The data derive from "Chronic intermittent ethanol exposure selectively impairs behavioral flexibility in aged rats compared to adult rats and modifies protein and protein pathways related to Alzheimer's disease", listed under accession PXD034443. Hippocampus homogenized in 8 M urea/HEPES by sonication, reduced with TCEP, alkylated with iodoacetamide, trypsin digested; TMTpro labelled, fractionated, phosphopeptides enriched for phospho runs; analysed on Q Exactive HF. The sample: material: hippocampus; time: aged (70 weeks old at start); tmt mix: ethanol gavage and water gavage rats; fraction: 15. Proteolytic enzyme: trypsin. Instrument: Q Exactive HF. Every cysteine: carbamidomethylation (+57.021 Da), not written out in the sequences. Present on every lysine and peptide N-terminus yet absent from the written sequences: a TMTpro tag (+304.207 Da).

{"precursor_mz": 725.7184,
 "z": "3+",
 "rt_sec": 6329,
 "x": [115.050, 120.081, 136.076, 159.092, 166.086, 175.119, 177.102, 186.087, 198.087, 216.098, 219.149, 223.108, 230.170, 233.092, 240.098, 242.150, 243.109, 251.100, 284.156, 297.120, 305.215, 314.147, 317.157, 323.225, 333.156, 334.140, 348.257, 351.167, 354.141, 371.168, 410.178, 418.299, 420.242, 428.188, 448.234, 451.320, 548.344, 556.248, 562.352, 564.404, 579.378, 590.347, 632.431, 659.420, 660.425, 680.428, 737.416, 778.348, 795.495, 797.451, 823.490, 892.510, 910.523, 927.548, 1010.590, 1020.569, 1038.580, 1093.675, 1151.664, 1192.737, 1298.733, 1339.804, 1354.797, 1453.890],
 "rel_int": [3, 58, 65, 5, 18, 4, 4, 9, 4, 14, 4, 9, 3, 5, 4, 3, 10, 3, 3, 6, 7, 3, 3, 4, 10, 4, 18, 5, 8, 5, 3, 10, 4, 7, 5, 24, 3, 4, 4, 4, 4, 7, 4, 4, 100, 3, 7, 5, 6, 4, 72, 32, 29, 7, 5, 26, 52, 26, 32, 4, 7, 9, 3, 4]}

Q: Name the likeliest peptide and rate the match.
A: LELYSQLFVGGAGGQQGF, probability 99%

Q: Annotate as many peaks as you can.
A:
* 660.425 = b3
* 823.490 = b4
* 136.076 = imm Y
* 120.081 = imm F
* 1038.580 = b6
* 892.510 = b5-H2O
* 1151.664 = b7
* 910.523 = b5
* 1020.569 = b6-H2O
* 166.086 = y1
* 216.098 = int. SQ
* 243.109 = int. GGQ
* 418.299 = b1
* 333.156 = y3-H2O
* 223.108 = y2
* 186.087 = int. GQ
* 1298.733 = b8
* 305.215 = tag ion
* 795.495 = a4
* 1010.590 = a6
* 371.168 = int. GGQQ
* 351.167 = y3
* 778.348 = y9
* 198.087 = int. SQ-H2O
* 632.431 = a3
* 334.140 = y3-NH3
* 115.050 = int. GG
* 242.150 = int. QL
* 314.147 = int. GQQ